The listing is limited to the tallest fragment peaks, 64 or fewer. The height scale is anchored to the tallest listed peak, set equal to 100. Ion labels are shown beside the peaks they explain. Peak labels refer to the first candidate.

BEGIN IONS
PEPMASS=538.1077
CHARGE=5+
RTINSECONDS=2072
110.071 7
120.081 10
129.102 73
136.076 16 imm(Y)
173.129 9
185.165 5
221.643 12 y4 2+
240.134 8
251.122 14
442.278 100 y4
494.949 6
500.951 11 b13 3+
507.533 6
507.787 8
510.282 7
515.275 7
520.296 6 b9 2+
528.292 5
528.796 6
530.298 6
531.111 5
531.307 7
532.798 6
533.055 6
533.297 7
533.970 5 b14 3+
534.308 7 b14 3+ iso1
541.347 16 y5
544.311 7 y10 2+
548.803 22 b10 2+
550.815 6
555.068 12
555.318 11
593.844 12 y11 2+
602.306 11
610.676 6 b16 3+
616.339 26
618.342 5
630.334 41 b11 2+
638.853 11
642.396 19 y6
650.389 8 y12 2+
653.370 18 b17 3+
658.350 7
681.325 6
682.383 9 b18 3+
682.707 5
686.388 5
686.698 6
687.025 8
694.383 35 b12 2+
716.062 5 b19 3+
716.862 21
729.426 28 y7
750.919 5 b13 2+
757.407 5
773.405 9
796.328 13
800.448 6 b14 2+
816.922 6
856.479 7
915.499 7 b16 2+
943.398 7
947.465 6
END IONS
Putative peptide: ARRIVQNSNGYKIVTEKSTVPVRA
Confidence: strong, 90%
Elemental formula: C116H200N38O35
Monoisotopic mass: 2685.5038 Da
Intensity explained: 50%
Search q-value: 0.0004
Observed mass: 2685.502 Da
Order not shown by the fragments: A1-N9, T15-E16, P21-A24

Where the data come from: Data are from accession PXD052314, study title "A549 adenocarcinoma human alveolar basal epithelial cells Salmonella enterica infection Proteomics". Species in the dataset: Escherichia coli and Homo sapiens. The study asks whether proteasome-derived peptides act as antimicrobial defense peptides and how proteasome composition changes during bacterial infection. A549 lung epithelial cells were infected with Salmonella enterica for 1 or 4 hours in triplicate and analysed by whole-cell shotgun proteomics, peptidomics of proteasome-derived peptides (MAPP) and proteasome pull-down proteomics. Sample details: strain: A549; material: cells. Digestion: none; peptides measured without protease treatment. Spectra were acquired by HCD fragmentation; the instrument was Orbitrap Exploris 480.